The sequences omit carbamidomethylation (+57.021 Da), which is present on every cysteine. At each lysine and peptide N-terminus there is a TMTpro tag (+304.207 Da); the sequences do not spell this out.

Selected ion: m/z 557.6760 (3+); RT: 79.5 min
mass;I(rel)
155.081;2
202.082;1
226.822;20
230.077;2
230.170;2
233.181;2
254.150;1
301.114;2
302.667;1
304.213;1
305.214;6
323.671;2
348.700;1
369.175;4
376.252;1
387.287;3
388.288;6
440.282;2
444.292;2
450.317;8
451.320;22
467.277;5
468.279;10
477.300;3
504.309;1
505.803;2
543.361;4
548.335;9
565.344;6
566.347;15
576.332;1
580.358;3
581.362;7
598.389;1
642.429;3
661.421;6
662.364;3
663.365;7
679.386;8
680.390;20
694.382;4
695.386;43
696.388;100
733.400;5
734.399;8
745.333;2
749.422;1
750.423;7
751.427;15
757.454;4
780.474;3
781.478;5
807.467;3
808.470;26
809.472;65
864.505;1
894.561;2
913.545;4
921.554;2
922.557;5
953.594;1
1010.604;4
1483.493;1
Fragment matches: {"548.335": "b(3)+", "661.421": "b(4)+", "305.214": "whole tag", "913.545": "y(9)+", "757.454": "y(7)+", "1010.604": "y(10)+", "543.361": "y(5)+", "642.429": "y(6)+", "477.300": "b(2)+", "444.292": "y(4)+", "505.803": "y(10)++", "376.252": "b(1)+"}
Assignment: ATALPGVDVVIVGR
Chance of being right: 90%
Runners-up: n/a
Chemical formula: C69[13C]7H132N18[15N]2O21
Monoisotopic mass: 1670.0051 Da
Precursor error: +0.6 ppm
Matched intensity: 9%
Bonds covered: 9 of 13
From protein: Exodeoxyribonuclease 7 large subunit (xseA, Q6MR97)
Protein positions: 217-230
Protein's organism: Bdellovibrio bacteriovorus
Neutral mass: 1670.006 Da
Residues the ladder does not order: G6-V7, I11-R14

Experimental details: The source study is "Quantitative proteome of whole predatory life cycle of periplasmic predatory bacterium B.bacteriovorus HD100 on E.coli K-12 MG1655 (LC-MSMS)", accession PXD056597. Sample organism: Bdellovibrio bacteriovorus HD100. The sample: strain: HD100 and K-12 MG1655; material: cell pellet; genotype: wild type; medium: Ca/HEPES buffer. The protein sample was treated with trypsin for digestion. For these measurements the instrument was Orbitrap Fusion Lumos.